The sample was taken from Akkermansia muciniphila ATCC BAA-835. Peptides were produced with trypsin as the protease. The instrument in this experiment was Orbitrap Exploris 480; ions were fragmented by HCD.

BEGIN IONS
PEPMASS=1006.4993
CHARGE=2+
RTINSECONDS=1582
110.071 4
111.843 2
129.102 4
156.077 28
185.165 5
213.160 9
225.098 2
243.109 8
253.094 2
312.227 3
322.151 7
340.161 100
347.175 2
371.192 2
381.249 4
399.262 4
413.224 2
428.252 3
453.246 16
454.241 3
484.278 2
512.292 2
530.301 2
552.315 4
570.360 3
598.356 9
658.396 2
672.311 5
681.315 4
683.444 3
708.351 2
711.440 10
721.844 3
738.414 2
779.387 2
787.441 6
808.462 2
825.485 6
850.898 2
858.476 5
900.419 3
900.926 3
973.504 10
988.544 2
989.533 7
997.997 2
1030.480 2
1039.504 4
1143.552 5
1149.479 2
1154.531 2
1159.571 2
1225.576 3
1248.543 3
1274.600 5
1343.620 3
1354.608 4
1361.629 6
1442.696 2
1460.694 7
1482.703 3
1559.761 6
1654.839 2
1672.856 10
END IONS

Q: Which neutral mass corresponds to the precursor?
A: The value is 2010.984 Da, the product of (m/z − 1.00728) and 2.

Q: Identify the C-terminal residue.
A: Histidine (H)

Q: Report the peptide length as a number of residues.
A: Peptide length = 19 residues.

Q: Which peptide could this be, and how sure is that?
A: VIVSMKEADGEDSVVIPSH
Estimated confidence: strong

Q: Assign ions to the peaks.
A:
y3	340.16
y1	156.08
y4	453.25
b16	1672.86
b9	973.50
b2	213.16
y2	243.11
y3-H2O	322.15
b14	1460.69
b7	787.44
b15	1559.76
b13	1361.63
a2	185.17
b8	858.48
b12	1274.60
b13-H2O 2+	672.31
H immonium	110.07
b4	399.26
b13 2+	681.32
y10	1039.50
y5	552.32
y13	1354.61
b4-H2O	381.25
b13-H2O	1343.62
y17 2+ iso1	900.93
y12	1225.58
b3	312.23
b14-H2O 2+	721.84
y17 2+	900.42
y14	1482.70
b5-H2O	512.29
y7	738.41
b16-H2O	1654.84
parent-NH3 2+	998.00
y11	1154.53
y16 2+	850.90
b11	1159.57
b14-H2O	1442.70
b6	658.40
b5	530.30
y2-H2O	225.10
internal SMK	347.18

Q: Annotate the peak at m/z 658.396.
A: The peak at m/z 658.396 is the ion b6, which here means the first 6 residues (VIVSMK), charge 1+.

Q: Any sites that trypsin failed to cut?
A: 1 skipped, after K6.

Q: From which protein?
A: Bifunctional protein PyrR (pyrR, B2ULR4), residues 159 to 177.

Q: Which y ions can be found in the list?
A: y1, y2, y3, y4, y5, y7, y10, y11, y12, y13, y14, y16 and y17.